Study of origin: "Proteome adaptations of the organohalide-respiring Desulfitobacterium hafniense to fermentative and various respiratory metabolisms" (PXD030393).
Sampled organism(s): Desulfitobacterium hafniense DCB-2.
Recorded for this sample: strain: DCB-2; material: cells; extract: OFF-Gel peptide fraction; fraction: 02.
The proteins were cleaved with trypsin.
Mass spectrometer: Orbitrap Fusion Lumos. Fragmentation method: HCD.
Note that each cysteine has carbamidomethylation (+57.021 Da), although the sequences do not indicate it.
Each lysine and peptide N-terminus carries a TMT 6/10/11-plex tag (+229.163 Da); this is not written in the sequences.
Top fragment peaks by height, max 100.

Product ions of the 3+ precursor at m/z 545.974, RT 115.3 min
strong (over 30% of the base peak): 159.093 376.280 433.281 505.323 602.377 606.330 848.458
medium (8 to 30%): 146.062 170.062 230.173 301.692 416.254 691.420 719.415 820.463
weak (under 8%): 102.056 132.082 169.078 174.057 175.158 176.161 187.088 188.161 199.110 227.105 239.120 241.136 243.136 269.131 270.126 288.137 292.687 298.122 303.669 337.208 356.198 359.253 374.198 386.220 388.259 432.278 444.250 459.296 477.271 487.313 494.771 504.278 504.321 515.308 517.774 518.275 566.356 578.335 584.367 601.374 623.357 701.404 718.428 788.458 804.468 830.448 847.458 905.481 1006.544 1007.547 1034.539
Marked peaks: y3 at 602.38, immonium W at 159.09, y2 at 505.32, b4 at 848.46, y1 at 376.28, b2 at 606.33, tag ion at 230.17, b3 at 719.42, y3++ at 301.69, b1 at 416.25, a4 at 820.46, a3 at 691.42, int PE-CO at 199.11, y2-H2O at 487.31, y4 at 788.46, a1 at 388.26, int PE at 227.11, a5 isotope at 1007.55, a5 at 1006.54, immonium E at 102.06, y3-H2O at 584.37, b5 at 1034.54, y3-H2O++ at 292.69, b4-H2O at 830.45, y4-NH3++ at 386.22, a2 at 578.34, b3-H2O at 701.40, y1-NH3 at 359.25, int LE at 243.14
Peptide candidates:
* WW[+3.9949]LEWPEK, 0.90
Cleavages seen: 7 of 7 | Source protein: 3-chloro-4-hydroxyphenylacetate reductive dehalogenase (cprA, P81594) | Precursor neutral mass: 1634.900 Da | Stretches of unproven order: none